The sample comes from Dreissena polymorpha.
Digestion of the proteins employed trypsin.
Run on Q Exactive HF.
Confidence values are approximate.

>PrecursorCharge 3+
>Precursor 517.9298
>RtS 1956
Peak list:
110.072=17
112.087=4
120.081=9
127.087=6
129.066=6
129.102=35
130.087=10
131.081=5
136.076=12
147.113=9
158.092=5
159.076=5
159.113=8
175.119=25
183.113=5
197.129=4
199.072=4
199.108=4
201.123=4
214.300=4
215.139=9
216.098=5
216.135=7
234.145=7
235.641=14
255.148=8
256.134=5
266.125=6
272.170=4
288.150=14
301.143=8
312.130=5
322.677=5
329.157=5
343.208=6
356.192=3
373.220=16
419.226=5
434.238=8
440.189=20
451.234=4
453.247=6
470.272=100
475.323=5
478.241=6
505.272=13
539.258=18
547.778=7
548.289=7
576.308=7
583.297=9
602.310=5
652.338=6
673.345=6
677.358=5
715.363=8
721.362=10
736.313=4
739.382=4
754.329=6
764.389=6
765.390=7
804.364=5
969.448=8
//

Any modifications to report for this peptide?
The answer is no.

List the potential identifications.
SSHQVLSVEDPPTR
ID confidence: 0.99

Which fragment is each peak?
110.07 (H immonium), 112.09 (R-NH3 immonium), 158.09 (y1-NH3), 175.12 (y1), 183.11 (internal LS-H2O), 199.11 (internal PT), 201.12 (internal LS), 235.64 (y4^2+), 266.13 (internal HQ), 312.13 (b3), 356.19 (y3-NH3), 373.22 (y3), 440.19 (b4), 453.25 (y4-NH3), 470.27 (y4), 539.26 (b5), 548.29 (y10-NH3^2+), 652.34 (b6), 721.36 (b7-H2O), 739.38 (b7)

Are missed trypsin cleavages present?
None were missed.

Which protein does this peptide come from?
Electron transfer flavoprotein subunit beta (DPMN_075817, A0A9D3YIV6), residues 220 to 233.